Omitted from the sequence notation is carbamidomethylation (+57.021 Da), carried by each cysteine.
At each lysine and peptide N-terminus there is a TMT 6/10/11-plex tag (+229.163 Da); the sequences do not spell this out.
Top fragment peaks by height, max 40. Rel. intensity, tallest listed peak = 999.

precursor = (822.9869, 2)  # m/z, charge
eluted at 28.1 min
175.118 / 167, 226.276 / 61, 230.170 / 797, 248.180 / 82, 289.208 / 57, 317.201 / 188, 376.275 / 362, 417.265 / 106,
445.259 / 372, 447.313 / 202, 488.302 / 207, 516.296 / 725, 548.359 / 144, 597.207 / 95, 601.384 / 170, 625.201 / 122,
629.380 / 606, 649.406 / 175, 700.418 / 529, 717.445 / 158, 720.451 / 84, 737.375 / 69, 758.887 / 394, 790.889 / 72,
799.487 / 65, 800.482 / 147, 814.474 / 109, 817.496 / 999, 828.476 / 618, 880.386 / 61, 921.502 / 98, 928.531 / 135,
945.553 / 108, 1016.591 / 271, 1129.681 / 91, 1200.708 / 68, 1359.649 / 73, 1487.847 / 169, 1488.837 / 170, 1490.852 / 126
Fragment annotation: 376.275 -> y1; 447.313 -> y2; 548.359 -> y3; 649.406 -> y4; 817.496 -> y6; 945.553 -> y7; 1016.591 -> y8; 1129.681 -> y9; 1200.708 -> y10; 317.201 -> b1; 445.259 -> b2; 516.296 -> b3; 629.380 -> b4; 700.418 -> b5; 828.476 -> b6; 799.487 -> y6-H2O; 928.531 -> y7-NH3; 289.208 -> a1; 417.265 -> a2; 488.302 -> a3; 601.384 -> a4; 800.482 -> a6; 814.474 -> prec-NH3(2+); 230.170 -> tag ion
Call: SQAIAQPATTAK
Chance of being right: 99%
Mods: only the fixed ones
Theoretical neutral mass: 1643.9612 Da
Error: -1.2 ppm
Share of listed intensity explained: 78%
Backbone bonds with an ion: 10 of 11
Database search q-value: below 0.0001
Protein: Alpha-ketoglutarate-dependent dioxygenase alkB homolog 3 (ALKBH3, Q96Q83)
Protein positions: 20-31
Species: Homo sapiens
Order not fixed by the main ion series: P7-A8

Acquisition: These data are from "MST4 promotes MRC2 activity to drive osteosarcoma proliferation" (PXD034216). Source organism: Homo sapiens. Experimental condition: strain: SaOS-2; material: osteosarcoma cells; tmt mix: MST4 overexpression and empty vector control, three replicates each. The digest was prepared with trypsin. Acquired on Orbitrap Fusion with HCD.